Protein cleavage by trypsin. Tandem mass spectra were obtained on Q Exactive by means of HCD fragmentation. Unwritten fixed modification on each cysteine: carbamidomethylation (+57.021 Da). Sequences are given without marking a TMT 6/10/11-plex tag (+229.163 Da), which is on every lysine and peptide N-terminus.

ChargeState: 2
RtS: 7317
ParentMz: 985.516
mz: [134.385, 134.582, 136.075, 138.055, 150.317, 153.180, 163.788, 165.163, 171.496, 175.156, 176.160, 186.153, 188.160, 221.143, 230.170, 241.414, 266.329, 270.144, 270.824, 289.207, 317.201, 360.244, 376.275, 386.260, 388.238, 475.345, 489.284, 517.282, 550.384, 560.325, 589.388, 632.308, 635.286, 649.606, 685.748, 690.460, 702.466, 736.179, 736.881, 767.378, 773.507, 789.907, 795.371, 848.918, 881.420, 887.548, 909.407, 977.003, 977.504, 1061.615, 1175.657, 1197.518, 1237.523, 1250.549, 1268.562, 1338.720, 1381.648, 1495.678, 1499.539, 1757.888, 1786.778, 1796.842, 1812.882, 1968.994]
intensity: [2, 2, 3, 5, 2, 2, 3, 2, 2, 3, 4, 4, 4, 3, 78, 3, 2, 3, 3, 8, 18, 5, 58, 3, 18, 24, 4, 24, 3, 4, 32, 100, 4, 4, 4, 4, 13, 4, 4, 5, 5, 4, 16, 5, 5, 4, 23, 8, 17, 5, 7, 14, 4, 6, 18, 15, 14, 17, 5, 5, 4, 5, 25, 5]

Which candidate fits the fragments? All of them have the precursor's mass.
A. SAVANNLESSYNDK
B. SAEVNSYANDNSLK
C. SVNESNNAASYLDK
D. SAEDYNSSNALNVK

Candidate D: SAEDYNSSNALNVK.

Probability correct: 0.99
Assignments: y1 (376.28), y2 (475.35), y3 (589.39), y4 (702.47), y5 (773.51), y6 (887.55), y8 (1061.62), y9 (1175.66), y10 (1338.72), b1 (317.20), b2 (388.24), b3 (517.28), b4 (632.31), b5 (795.37), b6 (909.41), b9 (1197.52), b10 (1268.56), b11 (1381.65), b12 (1495.68), b10-H2O (1250.55), a1 (289.21), a2 (360.24), a3 (489.28), a5 (767.38), a6 (881.42), prec-NH3 2+ (977.00), imm Y (136.08), tag ion (230.17), prec-NH3 2+ M+1 (977.50)